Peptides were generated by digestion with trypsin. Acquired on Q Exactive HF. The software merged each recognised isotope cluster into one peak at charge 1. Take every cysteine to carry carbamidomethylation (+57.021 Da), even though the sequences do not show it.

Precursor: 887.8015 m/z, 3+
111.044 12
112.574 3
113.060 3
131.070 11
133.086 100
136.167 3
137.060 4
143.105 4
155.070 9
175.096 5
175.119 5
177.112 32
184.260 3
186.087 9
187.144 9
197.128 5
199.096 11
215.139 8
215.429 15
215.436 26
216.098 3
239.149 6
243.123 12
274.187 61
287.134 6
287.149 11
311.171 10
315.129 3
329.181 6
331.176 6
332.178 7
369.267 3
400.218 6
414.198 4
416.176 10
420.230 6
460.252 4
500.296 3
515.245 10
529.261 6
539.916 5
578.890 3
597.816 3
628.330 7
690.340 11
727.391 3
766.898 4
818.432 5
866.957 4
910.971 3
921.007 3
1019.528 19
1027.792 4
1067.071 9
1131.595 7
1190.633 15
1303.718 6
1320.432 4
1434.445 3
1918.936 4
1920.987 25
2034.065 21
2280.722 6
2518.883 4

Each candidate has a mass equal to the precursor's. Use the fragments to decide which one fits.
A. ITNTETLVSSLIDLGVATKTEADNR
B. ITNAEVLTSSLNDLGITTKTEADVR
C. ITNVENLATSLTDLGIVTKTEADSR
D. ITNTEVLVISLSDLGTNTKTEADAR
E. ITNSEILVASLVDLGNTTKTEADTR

B (ITNAEVLTSSLNDLGITTKTEADVR).

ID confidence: 0.99
Identified fragments: 175.12 [y1]; 187.14 [a2]; 197.13 [b2-H2O]; 215.14 [b2]; 274.19 [y2]; 287.13 [int(TNA)]; 311.17 [b3-H2O]; 315.13 [int(NAE)]; 329.18 [b3]; 400.22 [b4]; 414.20 [int(NAEV)]; 416.18 [int(TNAE)]; 460.25 [y4]; 529.26 [b5]; 628.33 [b6]; 690.34 [y6]; 766.90 [y14(2+)]; 818.43 [y7]; 866.96 [y16(2+)]; 1067.07 [y20(2+)]; 1131.60 [y21(2+)]; 1190.63 [y11]; 1303.72 [y12]; 1920.99 [y18]; 2034.07 [y19]